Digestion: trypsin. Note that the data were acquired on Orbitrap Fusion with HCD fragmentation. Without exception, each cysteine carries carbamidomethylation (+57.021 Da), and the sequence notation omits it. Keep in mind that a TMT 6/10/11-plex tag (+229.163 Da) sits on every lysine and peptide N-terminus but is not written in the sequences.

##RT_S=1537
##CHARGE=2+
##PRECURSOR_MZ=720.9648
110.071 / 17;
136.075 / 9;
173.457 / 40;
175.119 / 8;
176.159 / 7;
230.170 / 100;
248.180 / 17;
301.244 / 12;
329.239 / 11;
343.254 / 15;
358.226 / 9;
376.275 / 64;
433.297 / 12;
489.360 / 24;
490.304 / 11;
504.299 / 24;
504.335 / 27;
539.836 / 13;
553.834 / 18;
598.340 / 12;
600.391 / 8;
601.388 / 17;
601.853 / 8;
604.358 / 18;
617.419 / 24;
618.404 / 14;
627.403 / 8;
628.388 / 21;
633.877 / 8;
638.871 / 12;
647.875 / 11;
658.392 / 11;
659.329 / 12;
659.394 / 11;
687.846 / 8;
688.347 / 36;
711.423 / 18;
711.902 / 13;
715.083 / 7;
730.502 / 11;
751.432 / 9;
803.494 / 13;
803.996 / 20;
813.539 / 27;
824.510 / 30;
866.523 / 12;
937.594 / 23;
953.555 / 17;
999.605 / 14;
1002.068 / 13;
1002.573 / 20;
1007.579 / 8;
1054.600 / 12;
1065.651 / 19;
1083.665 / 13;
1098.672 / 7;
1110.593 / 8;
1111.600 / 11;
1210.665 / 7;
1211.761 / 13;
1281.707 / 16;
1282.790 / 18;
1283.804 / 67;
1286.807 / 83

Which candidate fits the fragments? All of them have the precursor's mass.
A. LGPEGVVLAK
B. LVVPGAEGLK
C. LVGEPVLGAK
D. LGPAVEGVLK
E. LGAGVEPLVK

Best fit: C
Matched b and y ions stand at 4 for A, 7 for B, 11 for C, 5 for D and 5 for E.

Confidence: confident
Fragment ions: 230.170 cleaved tag, 343.254 b1, 376.275 y1, 504.335 y3, 600.391 y4-NH3, 617.419 y4, 628.388 b4, 813.539 y6, 824.510 b6, 937.594 b7, 999.605 y8, 1065.651 b9, 1098.672 y9